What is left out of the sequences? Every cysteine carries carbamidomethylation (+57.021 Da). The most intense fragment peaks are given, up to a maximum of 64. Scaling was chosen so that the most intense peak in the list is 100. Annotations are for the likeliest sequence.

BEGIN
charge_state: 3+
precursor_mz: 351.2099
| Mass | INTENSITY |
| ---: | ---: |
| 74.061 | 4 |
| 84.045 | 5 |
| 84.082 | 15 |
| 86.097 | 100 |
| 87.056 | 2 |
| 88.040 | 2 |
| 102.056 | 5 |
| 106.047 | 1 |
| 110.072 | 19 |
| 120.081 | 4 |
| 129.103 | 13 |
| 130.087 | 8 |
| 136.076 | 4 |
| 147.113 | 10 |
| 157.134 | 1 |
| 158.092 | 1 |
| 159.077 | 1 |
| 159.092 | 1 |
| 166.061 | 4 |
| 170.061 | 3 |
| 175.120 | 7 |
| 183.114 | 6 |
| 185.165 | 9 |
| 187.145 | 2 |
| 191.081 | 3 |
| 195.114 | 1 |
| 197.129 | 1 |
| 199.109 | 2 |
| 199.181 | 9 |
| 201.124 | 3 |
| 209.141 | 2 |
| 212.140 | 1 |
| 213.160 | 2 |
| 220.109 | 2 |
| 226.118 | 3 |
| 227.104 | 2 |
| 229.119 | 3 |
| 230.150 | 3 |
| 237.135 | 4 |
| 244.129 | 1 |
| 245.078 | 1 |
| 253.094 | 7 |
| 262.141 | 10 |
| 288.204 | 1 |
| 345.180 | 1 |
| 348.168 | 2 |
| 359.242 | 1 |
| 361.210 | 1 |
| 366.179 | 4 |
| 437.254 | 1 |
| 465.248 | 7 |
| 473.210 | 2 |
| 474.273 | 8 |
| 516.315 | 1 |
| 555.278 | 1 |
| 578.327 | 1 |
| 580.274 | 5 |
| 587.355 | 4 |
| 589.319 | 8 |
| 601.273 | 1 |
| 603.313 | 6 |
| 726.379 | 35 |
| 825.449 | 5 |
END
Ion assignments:
147.113,y1 +K
74.061,y1^2
262.141,y2 +D
361.210,y3 +V
589.319,y5 +DL
726.379,y6 +H
825.449,y7 +V
578.327,b5
129.103,y1-H2O
130.087,y1-NH3
244.129,y2-H2O
199.181,a2
185.165,LV-CO internal
201.124,DL-CO internal
209.141,VH-CO internal
213.160,LV internal
229.119,DL internal
237.135,VH internal
253.094,HD internal
366.179,HDL internal
465.248,LVHD internal
84.082,immonium K-NH3
86.097,immonium L/I
88.040,immonium D
110.072,immonium H
Sequence: LLVHDLVDK
Estimated probability: 99%
Formula: C48H82N12O14
Precursor error: +0.5 ppm
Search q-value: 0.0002
Protein: Uncharacterized protein (SRIMR7_13465, A0ABY3Z3V8)
Position in protein: 128-136

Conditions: Source organism: Streptomyces rimosus subsp. rimosus. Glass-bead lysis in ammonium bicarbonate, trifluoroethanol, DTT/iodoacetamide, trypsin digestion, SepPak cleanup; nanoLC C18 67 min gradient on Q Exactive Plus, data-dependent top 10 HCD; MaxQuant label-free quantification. Experimental condition: material: cells. Proteolytic enzyme: trypsin. The software merged each recognised isotope cluster into one peak at charge 1.